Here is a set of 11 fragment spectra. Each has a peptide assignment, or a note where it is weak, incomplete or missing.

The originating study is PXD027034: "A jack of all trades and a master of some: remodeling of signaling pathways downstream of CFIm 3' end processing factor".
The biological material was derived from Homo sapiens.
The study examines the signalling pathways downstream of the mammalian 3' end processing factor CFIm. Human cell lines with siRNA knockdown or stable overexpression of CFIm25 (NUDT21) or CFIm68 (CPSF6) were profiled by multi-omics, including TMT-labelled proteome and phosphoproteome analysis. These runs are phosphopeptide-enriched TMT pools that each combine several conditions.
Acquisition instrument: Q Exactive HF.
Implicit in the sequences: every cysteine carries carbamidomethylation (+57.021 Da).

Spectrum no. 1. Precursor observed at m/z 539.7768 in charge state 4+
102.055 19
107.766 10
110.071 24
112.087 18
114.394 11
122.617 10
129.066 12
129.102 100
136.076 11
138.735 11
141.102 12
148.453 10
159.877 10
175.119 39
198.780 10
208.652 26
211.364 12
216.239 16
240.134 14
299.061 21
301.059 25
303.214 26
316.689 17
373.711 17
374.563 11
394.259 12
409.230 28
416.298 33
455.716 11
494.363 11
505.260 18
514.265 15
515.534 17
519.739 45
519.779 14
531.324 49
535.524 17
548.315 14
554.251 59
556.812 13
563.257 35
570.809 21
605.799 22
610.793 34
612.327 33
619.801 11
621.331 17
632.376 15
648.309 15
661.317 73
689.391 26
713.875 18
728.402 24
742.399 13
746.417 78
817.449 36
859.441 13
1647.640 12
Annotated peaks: [(746.417, "y7"), (554.251, "b9-H2O++"), (531.324, "y4"), (519.739, "b8++"), (175.119, "y1"), (817.449, "y8"), (563.257, "b9++"), (610.793, "b10-H2O++"), (416.298, "y3"), (409.230, "y8++"), (208.652, "y3++"), (689.391, "y6"), (303.214, "y2"), (728.402, "y7-H2O"), (570.809, "b10-H3PO4++"), (102.055, "imm(E)"), (713.875, "b14-H3PO4++"), (112.087, "imm(R-NH3)"), (373.711, "y7++"), (316.689, "y5++"), (621.331, "b11-H3PO4++"), (535.524, "precursor-NH3++++"), (632.376, "y5"), (514.265, "b9-H3PO4++"), (129.066, "internal-AG"), (619.801, "b10++")]
Possible sequences: {"VTRRS[Phospho]TQESLTAGGTDLKR": "35%", "VTRRST[Phospho]QESLTAGGTDLKR": "30%", "VT[Phospho]RRSTQESLTAGGTDLKR": "25%"}

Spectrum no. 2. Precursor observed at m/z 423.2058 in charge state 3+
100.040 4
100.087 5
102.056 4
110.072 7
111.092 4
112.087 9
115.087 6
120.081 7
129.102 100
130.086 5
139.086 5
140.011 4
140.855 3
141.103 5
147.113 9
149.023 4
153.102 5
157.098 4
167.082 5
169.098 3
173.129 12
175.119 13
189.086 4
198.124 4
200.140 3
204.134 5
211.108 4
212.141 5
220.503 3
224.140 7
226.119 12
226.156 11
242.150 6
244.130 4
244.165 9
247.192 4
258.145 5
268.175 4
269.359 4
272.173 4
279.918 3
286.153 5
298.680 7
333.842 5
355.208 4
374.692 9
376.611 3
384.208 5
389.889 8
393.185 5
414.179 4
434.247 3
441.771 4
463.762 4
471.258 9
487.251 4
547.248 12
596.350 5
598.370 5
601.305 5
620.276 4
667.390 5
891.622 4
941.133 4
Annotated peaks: no ion series assigned
Possible sequences: unassigned

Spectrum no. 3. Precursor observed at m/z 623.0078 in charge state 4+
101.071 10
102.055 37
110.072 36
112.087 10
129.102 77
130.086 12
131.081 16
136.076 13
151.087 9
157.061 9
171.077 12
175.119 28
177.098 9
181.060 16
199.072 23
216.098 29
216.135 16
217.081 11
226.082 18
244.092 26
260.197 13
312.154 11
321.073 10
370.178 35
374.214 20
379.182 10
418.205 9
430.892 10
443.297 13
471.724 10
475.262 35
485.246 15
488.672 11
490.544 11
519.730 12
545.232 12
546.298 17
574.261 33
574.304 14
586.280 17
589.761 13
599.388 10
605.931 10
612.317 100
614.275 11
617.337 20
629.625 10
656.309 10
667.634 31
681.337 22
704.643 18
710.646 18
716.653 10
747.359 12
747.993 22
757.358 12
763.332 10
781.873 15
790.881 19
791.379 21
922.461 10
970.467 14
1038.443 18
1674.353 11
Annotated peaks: [(612.317, "y11++"), (102.055, "imm(E)"), (110.072, "imm(H)"), (475.262, "y4"), (216.098, "a2"), (175.119, "y1"), (244.092, "b2"), (791.379, "y15-H3PO4++ isotope"), (617.337, "y6"), (374.214, "y3"), (790.881, "y15-H3PO4++"), (226.082, "b2-H2O"), (546.298, "y5"), (970.467, "y9"), (747.359, "y14-H3PO4++"), (605.931, "y16+++"), (101.071, "imm(Q)"), (112.087, "imm(R-NH3)")]
Possible sequences: {"NEEDEGHSNSS[Phospho]PRHSEAATAQR": "85%", "NEEDEGHSNS[Phospho]SPRHSEAATAQR": "10%"}
Molecular formula: C93H146N35O44P
Error: +0.8 ppm
Bond coverage: 9 of 21

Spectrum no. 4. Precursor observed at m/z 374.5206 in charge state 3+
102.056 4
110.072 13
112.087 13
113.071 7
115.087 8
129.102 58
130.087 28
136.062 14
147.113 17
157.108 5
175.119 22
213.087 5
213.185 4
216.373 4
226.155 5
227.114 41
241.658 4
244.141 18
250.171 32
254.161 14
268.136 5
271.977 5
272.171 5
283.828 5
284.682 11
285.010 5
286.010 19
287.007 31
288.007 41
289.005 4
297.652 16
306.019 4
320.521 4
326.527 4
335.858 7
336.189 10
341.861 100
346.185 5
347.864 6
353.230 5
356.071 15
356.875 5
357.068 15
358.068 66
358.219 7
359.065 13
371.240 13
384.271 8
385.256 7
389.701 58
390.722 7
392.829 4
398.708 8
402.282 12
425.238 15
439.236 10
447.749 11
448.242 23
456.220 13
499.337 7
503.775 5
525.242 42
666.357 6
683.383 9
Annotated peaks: [(341.861, "precursor-H3PO4+++"), (129.102, "y1-H2O"), (389.701, "b7-H3PO4++"), (525.242, "b5-H3PO4"), (227.114, "b2-NH3"), (250.171, "y4++"), (130.087, "y1-NH3"), (244.141, "b2"), (147.113, "y1"), (254.161, "internal-RP"), (456.220, "b4"), (112.087, "imm(R-NH3)"), (402.282, "y3"), (284.682, "y5-H3PO4++"), (439.236, "b8-H3PO4++"), (683.383, "y6-H3PO4"), (384.271, "y3-H2O"), (385.256, "y3-NH3"), (390.722, "y7-H3PO4++"), (499.337, "y4"), (353.230, "internal-PRV"), (213.087, "internal-PD"), (241.658, "y4-NH3++")]
Possible sequences: {"SRPDS[Phospho]PRVK": "99%"}
Molecular formula: C43H77N16O17P
Error: +0.8 ppm
Bond coverage: 5 of 8

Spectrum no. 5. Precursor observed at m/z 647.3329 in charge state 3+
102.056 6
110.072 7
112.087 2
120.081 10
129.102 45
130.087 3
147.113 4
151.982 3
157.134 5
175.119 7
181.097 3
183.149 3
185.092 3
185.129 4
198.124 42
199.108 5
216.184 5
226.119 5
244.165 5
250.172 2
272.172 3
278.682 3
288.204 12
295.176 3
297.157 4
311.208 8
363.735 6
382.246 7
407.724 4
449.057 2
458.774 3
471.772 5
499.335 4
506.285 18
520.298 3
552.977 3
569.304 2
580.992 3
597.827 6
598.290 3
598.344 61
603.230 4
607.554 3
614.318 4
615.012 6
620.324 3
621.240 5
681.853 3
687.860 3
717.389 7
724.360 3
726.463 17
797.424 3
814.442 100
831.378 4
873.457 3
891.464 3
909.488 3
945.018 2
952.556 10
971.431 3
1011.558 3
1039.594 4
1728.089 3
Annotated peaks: no ion series assigned
Possible sequences: no reliable match

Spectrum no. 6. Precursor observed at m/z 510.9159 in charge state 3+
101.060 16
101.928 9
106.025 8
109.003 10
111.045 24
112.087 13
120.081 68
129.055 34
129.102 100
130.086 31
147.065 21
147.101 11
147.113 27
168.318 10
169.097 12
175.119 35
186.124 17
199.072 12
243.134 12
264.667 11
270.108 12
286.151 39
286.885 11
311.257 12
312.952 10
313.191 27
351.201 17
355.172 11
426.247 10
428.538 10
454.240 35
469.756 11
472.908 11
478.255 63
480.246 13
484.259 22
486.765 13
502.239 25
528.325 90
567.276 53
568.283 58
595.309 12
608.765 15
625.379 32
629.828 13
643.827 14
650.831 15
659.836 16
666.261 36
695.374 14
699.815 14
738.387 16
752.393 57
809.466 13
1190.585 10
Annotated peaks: [(129.102, "y1-H2O"), (120.081, "imm(F)"), (478.255, "precursor-H3PO4+++"), (568.283, "b5-H3PO4"), (752.393, "y7"), (567.276, "y5"), (286.151, "b2"), (666.261, "b5"), (454.240, "b4-H3PO4"), (130.086, "y1-NH3"), (147.113, "y1"), (351.201, "y3"), (186.124, "internal-GK"), (738.387, "b7-H3PO4"), (643.827, "b12-H3PO4++"), (695.374, "y6"), (112.087, "imm(R-NH3)"), (480.246, "y4"), (355.172, "b3-H3PO4")]
Possible sequences: {"RES[Phospho]VNLGKSEGFK": "99%"}
Molecular formula: C62H104N19O24P
Error: +1.3 ppm
Bond coverage: 8 of 12

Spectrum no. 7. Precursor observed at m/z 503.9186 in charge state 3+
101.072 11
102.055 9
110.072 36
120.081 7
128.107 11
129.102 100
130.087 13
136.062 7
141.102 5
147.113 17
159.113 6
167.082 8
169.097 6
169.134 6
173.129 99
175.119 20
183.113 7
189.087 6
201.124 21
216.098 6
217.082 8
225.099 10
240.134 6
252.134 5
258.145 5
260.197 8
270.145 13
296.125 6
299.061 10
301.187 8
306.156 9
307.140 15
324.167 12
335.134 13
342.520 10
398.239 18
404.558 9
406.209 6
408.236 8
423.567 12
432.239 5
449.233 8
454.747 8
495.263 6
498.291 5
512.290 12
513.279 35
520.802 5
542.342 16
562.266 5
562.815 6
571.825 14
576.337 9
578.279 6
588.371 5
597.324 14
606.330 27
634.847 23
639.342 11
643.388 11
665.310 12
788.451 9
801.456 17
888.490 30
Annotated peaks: [(173.129, "a2"), (110.072, "imm(H)"), (513.279, "y10-H3PO4++"), (888.490, "y9-H3PO4"), (606.330, "y12-H3PO4++"), (201.124, "b2"), (175.119, "y1"), (801.456, "y8-H3PO4"), (542.342, "y5-H3PO4"), (270.145, "b3-H2O"), (324.167, "internal-SVH"), (643.388, "y6-H3PO4"), (306.156, "b6++"), (183.113, "b2-H2O"), (562.815, "y11-H3PO4++"), (562.266, "y10++")]
Possible sequences: {"SLSVHSGTTGS[Phospho]LKR": "90%", "SLSVHSGTT[Phospho]GSLKR": "5%"}
Molecular formula: C59H105N20O24P
Error: -0.6 ppm
Bond coverage: 4 of 13

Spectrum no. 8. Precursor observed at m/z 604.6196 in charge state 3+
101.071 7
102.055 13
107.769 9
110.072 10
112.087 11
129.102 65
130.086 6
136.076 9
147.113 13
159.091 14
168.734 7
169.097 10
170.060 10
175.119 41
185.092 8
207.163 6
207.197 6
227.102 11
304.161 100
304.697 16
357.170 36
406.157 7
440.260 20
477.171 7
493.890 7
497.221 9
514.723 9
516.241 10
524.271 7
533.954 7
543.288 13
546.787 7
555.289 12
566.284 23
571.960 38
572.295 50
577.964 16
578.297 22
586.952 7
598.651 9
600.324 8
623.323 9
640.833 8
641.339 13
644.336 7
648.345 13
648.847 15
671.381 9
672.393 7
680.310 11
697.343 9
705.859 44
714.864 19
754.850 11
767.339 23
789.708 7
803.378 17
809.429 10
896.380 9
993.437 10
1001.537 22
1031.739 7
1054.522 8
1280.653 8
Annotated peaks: no ion series assigned
Possible sequences: unassigned

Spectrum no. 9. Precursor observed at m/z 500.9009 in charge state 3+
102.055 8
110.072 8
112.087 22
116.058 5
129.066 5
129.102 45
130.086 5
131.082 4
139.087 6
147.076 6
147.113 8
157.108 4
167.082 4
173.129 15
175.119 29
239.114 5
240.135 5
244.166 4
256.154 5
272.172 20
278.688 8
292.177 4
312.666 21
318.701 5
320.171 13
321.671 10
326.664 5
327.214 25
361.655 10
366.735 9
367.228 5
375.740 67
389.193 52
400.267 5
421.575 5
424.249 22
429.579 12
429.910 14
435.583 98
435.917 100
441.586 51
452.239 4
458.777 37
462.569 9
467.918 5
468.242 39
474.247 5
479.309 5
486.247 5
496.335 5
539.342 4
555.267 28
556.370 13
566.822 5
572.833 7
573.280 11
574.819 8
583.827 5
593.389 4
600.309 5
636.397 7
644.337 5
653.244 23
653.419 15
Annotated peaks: [(375.740, "y6++"), (389.193, "b3-H3PO4"), (468.242, "precursor-H3PO4+++"), (458.777, "y8-H3PO4++"), (175.119, "y1"), (327.214, "y5++"), (653.244, "b5-H3PO4"), (112.087, "imm(R-NH3)"), (653.419, "y5"), (320.171, "b2"), (556.370, "y4"), (278.688, "y4++"), (636.397, "y5-NH3"), (367.228, "y6-NH3++"), (479.309, "internal-PPKR"), (318.701, "y5-NH3++"), (486.247, "b4-H3PO4"), (292.177, "a2"), (539.342, "y4-NH3"), (157.108, "y1-H2O")]
Possible sequences: {"RYS[Phospho]PS[Phospho]PPPKRR": "99%"}
Molecular formula: C59H99N21O21P2
Error: +0.6 ppm
Bond coverage: 5 of 10

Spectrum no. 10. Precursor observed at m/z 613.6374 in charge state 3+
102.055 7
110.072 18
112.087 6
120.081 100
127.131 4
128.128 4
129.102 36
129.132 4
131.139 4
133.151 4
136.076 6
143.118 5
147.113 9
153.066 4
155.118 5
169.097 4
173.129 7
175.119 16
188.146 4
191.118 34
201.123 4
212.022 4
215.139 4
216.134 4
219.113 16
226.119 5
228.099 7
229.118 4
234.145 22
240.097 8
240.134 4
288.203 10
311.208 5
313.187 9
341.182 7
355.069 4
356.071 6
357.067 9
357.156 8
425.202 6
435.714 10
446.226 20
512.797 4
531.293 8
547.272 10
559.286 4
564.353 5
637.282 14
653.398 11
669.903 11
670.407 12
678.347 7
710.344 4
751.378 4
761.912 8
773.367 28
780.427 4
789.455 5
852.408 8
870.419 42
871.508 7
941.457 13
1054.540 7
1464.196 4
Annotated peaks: [(120.081, "imm(F)"), (870.419, "y8"), (129.102, "y1-H2O"), (191.118, "a2"), (773.367, "y7"), (234.145, "y2"), (446.226, "y4"), (219.113, "b2"), (637.282, "internal-PPETPD"), (941.457, "y9"), (435.714, "y8++"), (547.272, "y5"), (147.113, "y1"), (761.912, "y15-H3PO4++"), (852.408, "y8-H2O"), (1054.540, "y10"), (102.055, "imm(E)"), (871.508, "b9-H3PO4"), (425.202, "internal-PPET"), (216.134, "y2-H2O"), (559.286, "b6-H3PO4"), (169.097, "internal-AP")]
Possible sequences: {"FASAS[Phospho]IKIAPPETPDSK": "55%", "FAS[Phospho]ASIKIAPPETPDSK": "45%"}

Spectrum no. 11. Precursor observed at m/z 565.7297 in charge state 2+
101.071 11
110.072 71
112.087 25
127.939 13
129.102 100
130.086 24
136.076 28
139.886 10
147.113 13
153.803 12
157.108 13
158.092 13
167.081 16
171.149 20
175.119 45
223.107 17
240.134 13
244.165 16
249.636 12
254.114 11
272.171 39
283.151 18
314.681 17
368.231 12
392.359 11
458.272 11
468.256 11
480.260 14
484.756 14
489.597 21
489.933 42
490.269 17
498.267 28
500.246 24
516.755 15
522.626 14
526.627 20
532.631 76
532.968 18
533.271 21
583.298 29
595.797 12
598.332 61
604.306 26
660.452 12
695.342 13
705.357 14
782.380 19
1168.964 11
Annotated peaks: [(175.119, "y1"), (272.171, "y2"), (498.267, "y4"), (136.076, "imm(Y)"), (112.087, "imm(R-NH3)"), (782.380, "y7-H3PO4"), (223.107, "a2"), (516.755, "precursor-H3PO4++"), (480.260, "y4-H2O"), (158.092, "y1-NH3"), (695.342, "y6-H3PO4"), (157.108, "y1-H2O"), (249.636, "y4++"), (101.071, "imm(Q)")]
Possible sequences: {"YSSS[Phospho]QPEPR": "90%", "YSS[Phospho]SQPEPR": "10%"}
Molecular formula: C44H68N13O20P
Error: +0.6 ppm
Bond coverage: 3 of 8